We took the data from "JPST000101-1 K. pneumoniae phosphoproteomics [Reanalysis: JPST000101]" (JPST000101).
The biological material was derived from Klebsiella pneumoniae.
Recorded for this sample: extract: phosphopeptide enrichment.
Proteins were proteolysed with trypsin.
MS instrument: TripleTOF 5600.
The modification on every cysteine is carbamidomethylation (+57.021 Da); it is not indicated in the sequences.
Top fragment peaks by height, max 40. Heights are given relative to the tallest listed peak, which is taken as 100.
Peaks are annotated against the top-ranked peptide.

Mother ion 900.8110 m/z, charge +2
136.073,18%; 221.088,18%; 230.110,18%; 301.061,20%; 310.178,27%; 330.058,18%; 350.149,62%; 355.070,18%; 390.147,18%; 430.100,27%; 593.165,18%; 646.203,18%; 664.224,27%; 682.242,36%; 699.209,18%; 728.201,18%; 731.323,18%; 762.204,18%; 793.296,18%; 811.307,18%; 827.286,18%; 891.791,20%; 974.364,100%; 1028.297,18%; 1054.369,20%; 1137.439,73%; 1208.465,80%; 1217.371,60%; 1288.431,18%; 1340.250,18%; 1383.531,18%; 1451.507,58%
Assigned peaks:
310.178: y2
682.242: y4
811.307: y5
974.364: y6
1137.439: y7
1208.465: y8
301.061: b2
430.100: b3
593.165: b4
827.286: b6
793.296: y5-H2O
646.203: b5-H2O
891.791: prec-H2O^2
699.209: YYEY(ph) internal
136.073: imm Y
Top candidate: Y(ph)GEYAYYEY(ph)EYK
Chance of being right: 50%
Not ruled out: Y(ph)GEYAYYEYEY(ph)K, probability 45%
The site of the modification is ambiguous.